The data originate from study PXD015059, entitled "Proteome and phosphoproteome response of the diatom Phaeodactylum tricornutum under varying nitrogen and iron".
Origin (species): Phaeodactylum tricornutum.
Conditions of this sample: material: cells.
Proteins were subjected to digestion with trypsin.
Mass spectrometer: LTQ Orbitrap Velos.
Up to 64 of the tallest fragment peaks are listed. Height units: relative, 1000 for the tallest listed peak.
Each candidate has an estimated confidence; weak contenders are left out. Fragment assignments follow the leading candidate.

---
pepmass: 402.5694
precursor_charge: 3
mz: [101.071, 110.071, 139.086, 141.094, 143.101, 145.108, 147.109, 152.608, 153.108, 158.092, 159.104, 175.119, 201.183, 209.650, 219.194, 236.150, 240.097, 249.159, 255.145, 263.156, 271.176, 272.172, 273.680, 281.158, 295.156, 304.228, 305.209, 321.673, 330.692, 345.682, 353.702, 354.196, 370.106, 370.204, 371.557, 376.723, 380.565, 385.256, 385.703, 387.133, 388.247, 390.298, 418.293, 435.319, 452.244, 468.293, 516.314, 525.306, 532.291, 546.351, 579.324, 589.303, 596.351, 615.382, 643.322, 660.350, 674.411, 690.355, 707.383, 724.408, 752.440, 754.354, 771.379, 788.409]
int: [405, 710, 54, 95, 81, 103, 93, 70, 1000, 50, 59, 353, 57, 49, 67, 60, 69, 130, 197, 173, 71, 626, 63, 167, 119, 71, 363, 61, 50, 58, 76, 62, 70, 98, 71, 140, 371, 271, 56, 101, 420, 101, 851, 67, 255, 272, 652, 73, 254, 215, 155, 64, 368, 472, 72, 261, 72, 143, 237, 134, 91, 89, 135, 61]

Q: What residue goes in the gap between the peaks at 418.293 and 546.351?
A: The gap amounts to 128.058; the matching residue is glutamine (Q) at residue mass 128.059.

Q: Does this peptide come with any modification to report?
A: Yes. On the peptide: an iTRAQ 8-plex tag on the N-terminus and oxidation on M4.

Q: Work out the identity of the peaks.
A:
418.293 b1
272.172 y2
101.071 immonium Q
596.351 y5-64
175.119 y1
468.293 y4-64
385.256 y3
660.350 y5
532.291 y4
546.351 b2
255.145 y2-17
771.379 y6-17
724.408 y6-64
390.298 a1
643.322 y5-17
674.411 b3
788.409 y6
158.092 y1-17

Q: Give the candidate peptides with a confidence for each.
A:
1. (+304.21)-LQQM(+15.99)IPR: 0.99